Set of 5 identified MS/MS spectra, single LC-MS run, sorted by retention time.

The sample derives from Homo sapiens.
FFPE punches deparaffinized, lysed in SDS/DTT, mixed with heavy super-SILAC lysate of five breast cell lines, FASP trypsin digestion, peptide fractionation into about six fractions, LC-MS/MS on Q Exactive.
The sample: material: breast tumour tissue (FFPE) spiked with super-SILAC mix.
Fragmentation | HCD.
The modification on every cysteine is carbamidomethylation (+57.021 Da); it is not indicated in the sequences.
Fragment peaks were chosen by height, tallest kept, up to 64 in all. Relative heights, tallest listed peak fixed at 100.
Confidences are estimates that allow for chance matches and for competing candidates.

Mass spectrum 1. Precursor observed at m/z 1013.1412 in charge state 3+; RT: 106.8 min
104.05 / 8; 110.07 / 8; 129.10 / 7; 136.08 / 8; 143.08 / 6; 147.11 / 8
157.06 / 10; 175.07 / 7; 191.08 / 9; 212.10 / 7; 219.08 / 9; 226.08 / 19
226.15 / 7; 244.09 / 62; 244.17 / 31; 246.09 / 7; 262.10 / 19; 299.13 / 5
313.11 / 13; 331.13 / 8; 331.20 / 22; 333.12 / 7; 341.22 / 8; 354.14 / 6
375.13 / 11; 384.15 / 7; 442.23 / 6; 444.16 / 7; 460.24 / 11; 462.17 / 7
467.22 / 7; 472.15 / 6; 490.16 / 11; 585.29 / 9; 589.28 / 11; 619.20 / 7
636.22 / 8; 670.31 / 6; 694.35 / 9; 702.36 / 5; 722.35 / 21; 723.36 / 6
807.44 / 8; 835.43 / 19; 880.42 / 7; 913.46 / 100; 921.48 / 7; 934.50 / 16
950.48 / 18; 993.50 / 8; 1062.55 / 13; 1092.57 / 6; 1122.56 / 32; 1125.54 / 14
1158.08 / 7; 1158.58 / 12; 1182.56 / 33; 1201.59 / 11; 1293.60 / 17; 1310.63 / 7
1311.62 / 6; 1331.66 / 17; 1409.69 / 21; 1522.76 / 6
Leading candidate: SSSMNESAPTGITDHIVQGPDPNLEESPK, 99%
Mods: none; Molecular formula: C126H201N35O50S; Share of listed intensity explained: 74%; Order not shown by the fragments: M4-E6, P9-H15, P20-D21, P22-N23
Ion assignments:
104.05 / 8 M immonium; 110.07 / 8 H immonium; 129.10 / 7 y1-H2O; 136.08 / 8 unassigned; 143.08 / 6 unassigned; 147.11 / 8 y1
157.06 / 10 b2-H2O; 175.07 / 7 b2; 191.08 / 9 internal-SM-CO; 212.10 / 7 internal-PN; 219.08 / 9 internal-SM; 226.08 / 19 unassigned
226.15 / 7 y2-H2O; 244.09 / 62 b3-H2O; 244.17 / 31 y2; 246.09 / 7 internal-MN; 262.10 / 19 b3; 299.13 / 5 unassigned
313.11 / 13 internal-NES-H2O; 331.13 / 8 internal-NES; 331.20 / 22 y3; 333.12 / 7 internal-SMN; 341.22 / 8 internal-IVQ; 354.14 / 6 internal-TDH
375.13 / 11 b4-H2O; 384.15 / 7 unassigned; 442.23 / 6 y4-H2O; 444.16 / 7 unassigned; 460.24 / 11 y4; 462.17 / 7 internal-SMNE
467.22 / 7 internal-ITDH; 472.15 / 6 unassigned; 490.16 / 11 b5-NH3; 585.29 / 9 internal-PTGITD; 589.28 / 11 y5; 619.20 / 7 b6-NH3
636.22 / 8 b6; 670.31 / 6 internal-PNLEES; 694.35 / 9 unassigned; 702.36 / 5 y6; 722.35 / 21 unassigned; 723.36 / 6 unassigned
807.44 / 8 unassigned; 835.43 / 19 unassigned; 880.42 / 7 unassigned; 913.46 / 100 y8; 921.48 / 7 unassigned; 934.50 / 16 unassigned
950.48 / 18 unassigned; 993.50 / 8 unassigned; 1062.55 / 13 unassigned; 1092.57 / 6 unassigned; 1122.56 / 32 y21(2+); 1125.54 / 14 y10
1158.08 / 7 y22(2+); 1158.58 / 12 y22(2+) iso1; 1182.56 / 33 y11; 1201.59 / 11 y23(2+); 1293.60 / 17 y12-NH3; 1310.63 / 7 y12
1311.62 / 6 unassigned; 1331.66 / 17 unassigned; 1409.69 / 21 y13; 1522.76 / 6 y14

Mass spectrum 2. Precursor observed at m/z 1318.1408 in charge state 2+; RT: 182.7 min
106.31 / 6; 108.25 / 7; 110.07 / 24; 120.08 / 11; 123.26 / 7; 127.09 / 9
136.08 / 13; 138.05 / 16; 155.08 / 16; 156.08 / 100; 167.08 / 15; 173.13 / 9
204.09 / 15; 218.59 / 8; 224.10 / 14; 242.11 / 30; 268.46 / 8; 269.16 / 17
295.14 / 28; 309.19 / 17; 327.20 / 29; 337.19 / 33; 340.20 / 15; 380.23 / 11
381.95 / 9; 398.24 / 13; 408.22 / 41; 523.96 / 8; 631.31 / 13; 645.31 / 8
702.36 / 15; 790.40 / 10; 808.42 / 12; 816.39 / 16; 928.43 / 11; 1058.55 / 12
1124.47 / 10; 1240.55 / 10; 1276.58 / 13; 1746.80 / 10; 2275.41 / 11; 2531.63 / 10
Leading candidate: GPSIALDTACSSSLM[+15.9949]ALQNAYQAIH, 90%
Mods: oxidation on M15; Molecular formula: C111H179N31O39S2; Share of listed intensity explained: 53%; Order not shown by the fragments: G1-P2, I4-Q18, Y21-Q22
Ion assignments:
106.31 / 6 unassigned; 108.25 / 7 unassigned; 110.07 / 24 H immonium; 120.08 / 11 unassigned; 123.26 / 7 unassigned; 127.09 / 9 a2
136.08 / 13 Y immonium; 138.05 / 16 unassigned; 155.08 / 16 b2; 156.08 / 100 y1; 167.08 / 15 unassigned; 173.13 / 9 unassigned
204.09 / 15 unassigned; 218.59 / 8 unassigned; 224.10 / 14 b3-H2O; 242.11 / 30 b3; 268.46 / 8 unassigned; 269.16 / 17 y2
295.14 / 28 unassigned; 309.19 / 17 unassigned; 327.20 / 29 unassigned; 337.19 / 33 b4-H2O; 340.20 / 15 y3; 380.23 / 11 unassigned
381.95 / 9 unassigned; 398.24 / 13 unassigned; 408.22 / 41 b5-H2O; 523.96 / 8 unassigned; 631.31 / 13 y5; 645.31 / 8 unassigned
702.36 / 15 y6; 790.40 / 10 unassigned; 808.42 / 12 b9-H2O; 816.39 / 16 y7; 928.43 / 11 unassigned; 1058.55 / 12 unassigned
1124.47 / 10 unassigned; 1240.55 / 10 unassigned; 1276.58 / 13 unassigned; 1746.80 / 10 unassigned; 2275.41 / 11 unassigned; 2531.63 / 10 unassigned

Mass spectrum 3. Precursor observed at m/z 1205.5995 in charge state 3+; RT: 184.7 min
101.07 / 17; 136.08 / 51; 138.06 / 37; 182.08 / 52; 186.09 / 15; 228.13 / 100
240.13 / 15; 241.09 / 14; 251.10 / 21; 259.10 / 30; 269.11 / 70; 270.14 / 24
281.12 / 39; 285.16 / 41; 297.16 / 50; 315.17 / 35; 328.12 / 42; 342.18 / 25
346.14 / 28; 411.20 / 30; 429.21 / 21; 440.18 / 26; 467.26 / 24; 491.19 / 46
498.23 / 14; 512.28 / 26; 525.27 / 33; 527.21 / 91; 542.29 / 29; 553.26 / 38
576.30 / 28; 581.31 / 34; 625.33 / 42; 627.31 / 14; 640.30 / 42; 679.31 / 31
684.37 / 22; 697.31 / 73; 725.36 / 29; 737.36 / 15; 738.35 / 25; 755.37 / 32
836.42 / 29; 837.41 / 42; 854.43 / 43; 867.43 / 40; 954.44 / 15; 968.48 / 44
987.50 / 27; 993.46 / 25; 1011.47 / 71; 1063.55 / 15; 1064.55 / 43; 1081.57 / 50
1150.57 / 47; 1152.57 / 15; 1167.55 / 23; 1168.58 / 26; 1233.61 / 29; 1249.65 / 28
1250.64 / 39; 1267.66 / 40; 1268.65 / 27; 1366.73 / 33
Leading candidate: LNGEGVGQVNISVVQSTVSSGYGGASGVGSGLGLGGGSSY, 90%
Mods: none; Molecular formula: C152H244N44O58; Share of listed intensity explained: 68%; Order not shown by the fragments: L1-N2, E4-G7, Q15-S26, G27-V28, G31-L32, G35-S38
Ion assignments:
101.07 / 17 Q immonium; 136.08 / 51 Y immonium; 138.06 / 37 unassigned; 182.08 / 52 y1; 186.09 / 15 internal-GQ; 228.13 / 100 b2
240.13 / 15 unassigned; 241.09 / 14 unassigned; 251.10 / 21 y2-H2O; 259.10 / 30 internal-GGGS; 269.11 / 70 y2; 270.14 / 24 unassigned
281.12 / 39 unassigned; 285.16 / 41 b3; 297.16 / 50 internal-NIS-H2O; 315.17 / 35 internal-NIS; 328.12 / 42 unassigned; 342.18 / 25 internal-QVN
346.14 / 28 unassigned; 411.20 / 30 unassigned; 429.21 / 21 unassigned; 440.18 / 26 unassigned; 467.26 / 24 unassigned; 491.19 / 46 unassigned
498.23 / 14 unassigned; 512.28 / 26 unassigned; 525.27 / 33 unassigned; 527.21 / 91 y6; 542.29 / 29 unassigned; 553.26 / 38 b6-NH3
576.30 / 28 unassigned; 581.31 / 34 unassigned; 625.33 / 42 unassigned; 627.31 / 14 b7; 640.30 / 42 y7; 679.31 / 31 y8-H2O
684.37 / 22 unassigned; 697.31 / 73 y8; 725.36 / 29 unassigned; 737.36 / 15 b8-H2O; 738.35 / 25 b8-NH3; 755.37 / 32 b8
836.42 / 29 b9-H2O; 837.41 / 42 b9-NH3; 854.43 / 43 b9; 867.43 / 40 y10; 954.44 / 15 y11; 968.48 / 44 b10
987.50 / 27 unassigned; 993.46 / 25 y12-H2O; 1011.47 / 71 y12; 1063.55 / 15 b11-H2O; 1064.55 / 43 b11-NH3; 1081.57 / 50 b11
1150.57 / 47 b12-H2O; 1152.57 / 15 unassigned; 1167.55 / 23 y14; 1168.58 / 26 b12; 1233.61 / 29 unassigned; 1249.65 / 28 b13-H2O
1250.64 / 39 b13-NH3; 1267.66 / 40 b13; 1268.65 / 27 unassigned; 1366.73 / 33 b14

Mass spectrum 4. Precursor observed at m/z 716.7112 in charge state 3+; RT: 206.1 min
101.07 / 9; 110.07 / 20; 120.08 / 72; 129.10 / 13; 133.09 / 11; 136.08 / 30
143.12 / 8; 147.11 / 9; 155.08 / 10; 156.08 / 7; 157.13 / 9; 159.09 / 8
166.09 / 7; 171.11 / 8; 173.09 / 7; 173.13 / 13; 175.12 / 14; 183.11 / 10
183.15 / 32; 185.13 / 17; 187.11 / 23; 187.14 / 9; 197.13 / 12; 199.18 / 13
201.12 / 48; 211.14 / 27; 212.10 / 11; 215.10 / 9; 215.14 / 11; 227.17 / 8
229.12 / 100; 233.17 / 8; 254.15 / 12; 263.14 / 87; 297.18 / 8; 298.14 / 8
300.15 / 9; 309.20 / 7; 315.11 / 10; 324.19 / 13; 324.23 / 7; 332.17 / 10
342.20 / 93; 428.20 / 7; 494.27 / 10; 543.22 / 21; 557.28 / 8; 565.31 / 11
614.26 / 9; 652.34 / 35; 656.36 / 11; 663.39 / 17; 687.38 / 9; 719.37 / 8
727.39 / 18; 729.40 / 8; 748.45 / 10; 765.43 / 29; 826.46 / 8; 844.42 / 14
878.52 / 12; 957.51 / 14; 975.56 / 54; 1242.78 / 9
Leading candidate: EVLAPGCLDAFPLLSAYVGR, 90%
Mods: only the fixed ones; Molecular formula: C98H154N24O28S; Share of listed intensity explained: 67%; Order not shown by the fragments: E1-V2, A4-F11, Y17-G19
Ion assignments:
101.07 / 9 unassigned; 110.07 / 20 unassigned; 120.08 / 72 F immonium; 129.10 / 13 unassigned; 133.09 / 11 unassigned; 136.08 / 30 Y immonium
143.12 / 8 unassigned; 147.11 / 9 unassigned; 155.08 / 10 internal-PG; 156.08 / 7 unassigned; 157.13 / 9 internal-LA-CO; 159.09 / 8 unassigned
166.09 / 7 unassigned; 171.11 / 8 unassigned; 173.09 / 7 unassigned; 173.13 / 13 unassigned; 175.12 / 14 y1; 183.11 / 10 unassigned
183.15 / 32 internal-PL-CO; 185.13 / 17 internal-LA; 187.11 / 23 unassigned; 187.14 / 9 unassigned; 197.13 / 12 unassigned; 199.18 / 13 internal-LL-CO
201.12 / 48 a2; 211.14 / 27 internal-PL; 212.10 / 11 unassigned; 215.10 / 9 unassigned; 215.14 / 11 unassigned; 227.17 / 8 internal-LL
229.12 / 100 b2; 233.17 / 8 unassigned; 254.15 / 12 unassigned; 263.14 / 87 internal-YV; 297.18 / 8 unassigned; 298.14 / 8 unassigned
300.15 / 9 internal-LDA; 309.20 / 7 unassigned; 315.11 / 10 internal-PGC; 324.19 / 13 b3-H2O; 324.23 / 7 internal-PLL; 332.17 / 10 unassigned
342.20 / 93 b3; 428.20 / 7 internal-PGCL; 494.27 / 10 y4; 543.22 / 21 internal-PGCLD; 557.28 / 8 unassigned; 565.31 / 11 y5
614.26 / 9 internal-PGCLDA; 652.34 / 35 y6; 656.36 / 11 unassigned; 663.39 / 17 unassigned; 687.38 / 9 unassigned; 719.37 / 8 unassigned
727.39 / 18 unassigned; 729.40 / 8 unassigned; 748.45 / 10 unassigned; 765.43 / 29 y7; 826.46 / 8 unassigned; 844.42 / 14 unassigned
878.52 / 12 y8; 957.51 / 14 unassigned; 975.56 / 54 y9; 1242.78 / 9 unassigned

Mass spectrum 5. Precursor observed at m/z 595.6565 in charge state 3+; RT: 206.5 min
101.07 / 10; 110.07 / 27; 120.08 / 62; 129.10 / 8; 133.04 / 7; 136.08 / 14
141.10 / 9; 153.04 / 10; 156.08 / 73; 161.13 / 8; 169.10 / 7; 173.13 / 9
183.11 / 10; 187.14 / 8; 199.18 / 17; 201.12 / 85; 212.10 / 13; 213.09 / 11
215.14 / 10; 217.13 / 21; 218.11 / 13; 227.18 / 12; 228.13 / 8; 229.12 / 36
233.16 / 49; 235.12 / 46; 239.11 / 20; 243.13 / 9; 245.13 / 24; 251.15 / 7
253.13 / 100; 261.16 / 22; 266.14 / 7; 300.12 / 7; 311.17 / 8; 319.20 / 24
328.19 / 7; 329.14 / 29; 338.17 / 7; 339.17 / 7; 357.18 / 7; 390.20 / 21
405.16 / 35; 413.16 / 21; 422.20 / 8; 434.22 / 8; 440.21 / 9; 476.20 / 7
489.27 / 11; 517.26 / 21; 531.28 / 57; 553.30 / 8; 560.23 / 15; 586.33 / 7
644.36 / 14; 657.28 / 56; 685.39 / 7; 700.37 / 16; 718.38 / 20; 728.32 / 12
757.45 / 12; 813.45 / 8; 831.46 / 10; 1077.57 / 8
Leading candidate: FIEVQTLLLAPFCPH, 99%
Mods: only the fixed ones; Molecular formula: C85H129N19O21S; Share of listed intensity explained: 73%; Order not shown by the fragments: F1-I2, Q5-T6
Ion assignments:
101.07 / 10 Q immonium; 110.07 / 27 H immonium; 120.08 / 62 F immonium; 129.10 / 8 unassigned; 133.04 / 7 C(cam) immonium; 136.08 / 14 unassigned
141.10 / 9 internal-AP-CO; 153.04 / 10 unassigned; 156.08 / 73 y1; 161.13 / 8 unassigned; 169.10 / 7 internal-AP; 173.13 / 9 unassigned
183.11 / 10 unassigned; 187.14 / 8 internal-TL-CO; 199.18 / 17 internal-LL-CO; 201.12 / 85 internal-EV-CO; 212.10 / 13 unassigned; 213.09 / 11 unassigned
215.14 / 10 internal-TL; 217.13 / 21 internal-PF-CO; 218.11 / 13 unassigned; 227.18 / 12 internal-LL; 228.13 / 8 internal-VQ; 229.12 / 36 internal-EV
233.16 / 49 a2; 235.12 / 46 y2-H2O; 239.11 / 20 unassigned; 243.13 / 9 internal-IE; 245.13 / 24 internal-PF; 251.15 / 7 unassigned
253.13 / 100 y2; 261.16 / 22 b2; 266.14 / 7 unassigned; 300.12 / 7 unassigned; 311.17 / 8 unassigned; 319.20 / 24 unassigned
328.19 / 7 unassigned; 329.14 / 29 y5(2+); 338.17 / 7 unassigned; 339.17 / 7 internal-EVQ-H2O; 357.18 / 7 internal-EVQ; 390.20 / 21 b3
405.16 / 35 internal-PFC; 413.16 / 21 y3; 422.20 / 8 unassigned; 434.22 / 8 unassigned; 440.21 / 9 unassigned; 476.20 / 7 internal-APFC
489.27 / 11 b4; 517.26 / 21 unassigned; 531.28 / 57 unassigned; 553.30 / 8 unassigned; 560.23 / 15 y4; 586.33 / 7 unassigned
644.36 / 14 unassigned; 657.28 / 56 y5; 685.39 / 7 unassigned; 700.37 / 16 b6-H2O; 718.38 / 20 b6; 728.32 / 12 y6
757.45 / 12 unassigned; 813.45 / 8 b7-H2O; 831.46 / 10 b7; 1077.57 / 8 unassigned